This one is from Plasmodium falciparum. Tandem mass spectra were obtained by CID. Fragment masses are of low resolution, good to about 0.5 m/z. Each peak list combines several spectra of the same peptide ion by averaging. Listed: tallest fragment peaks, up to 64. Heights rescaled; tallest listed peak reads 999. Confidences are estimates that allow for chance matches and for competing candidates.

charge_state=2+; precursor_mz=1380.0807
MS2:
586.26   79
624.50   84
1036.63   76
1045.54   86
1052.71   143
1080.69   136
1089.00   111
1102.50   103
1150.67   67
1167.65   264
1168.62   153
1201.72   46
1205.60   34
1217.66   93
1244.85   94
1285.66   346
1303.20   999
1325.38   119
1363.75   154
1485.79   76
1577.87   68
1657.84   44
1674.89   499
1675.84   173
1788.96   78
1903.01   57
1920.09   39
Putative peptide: (ac)-GDDDSAVNNNGSS(ph)PVNNQGEHIQVK(ac), probability 40%; or (ac)-GDDDSAVNNNGS(ph)SPVNNQGEHIQVK(ac), probability 10%; or (ac)-GDDDS(ph)AVNNNGSSPVNNQGEHIQVK(ac), probability 5%
Identified fragments for the leading candidate:
586.26,b6-NH3